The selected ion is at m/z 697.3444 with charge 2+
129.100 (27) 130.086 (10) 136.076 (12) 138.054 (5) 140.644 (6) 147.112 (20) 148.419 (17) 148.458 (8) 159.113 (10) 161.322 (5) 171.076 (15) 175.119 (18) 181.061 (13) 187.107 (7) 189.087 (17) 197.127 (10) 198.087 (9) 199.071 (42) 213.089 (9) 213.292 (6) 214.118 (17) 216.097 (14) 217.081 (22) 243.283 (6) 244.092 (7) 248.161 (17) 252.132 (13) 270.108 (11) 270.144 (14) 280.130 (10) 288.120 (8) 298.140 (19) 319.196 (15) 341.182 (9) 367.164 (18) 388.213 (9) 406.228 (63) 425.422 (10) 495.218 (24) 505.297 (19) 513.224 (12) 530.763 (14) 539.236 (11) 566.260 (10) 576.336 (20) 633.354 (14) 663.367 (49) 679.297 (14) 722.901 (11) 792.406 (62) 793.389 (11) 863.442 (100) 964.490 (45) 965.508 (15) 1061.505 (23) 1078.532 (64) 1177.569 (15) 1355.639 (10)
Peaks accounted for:
- 129.100: y1-H2O
- 130.086: y1-NH3
- 147.112: y1
- 159.113: internal SV-CO
- 187.107: internal SV
- 189.087: a2
- 198.087: internal NT-H2O
- 199.071: b2-H2O
- 214.118: internal VN
- 216.097: internal NT
- 217.081: b2
- 248.161: y2
- 270.108: internal AES-H2O
- 288.120: internal AES
- 298.140: b3-H2O
- 319.196: y3
- 388.213: y4-H2O
- 406.228: y4
- 505.297: y5
- 513.224: b5-H2O
- 530.763: y11-H2O²⁺
- 576.336: y6
- 663.367: y7
- 792.406: y8
- 863.442: y9
- 964.490: y10
- 1061.505: y11-NH3
- 1078.532: y11
Proposed peptides: {"ESVNTAESAVSATK": 0.99}
PTMs: none; Elemental formula: C56H96N16O25; Share of listed intensity explained: 68%; Cleavages seen: 12 of 13; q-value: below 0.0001; Stretches of unproven order: E1-S2

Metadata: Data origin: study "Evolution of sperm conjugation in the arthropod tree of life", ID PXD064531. Protease: trypsin. The instrument was Orbitrap Fusion Lumos.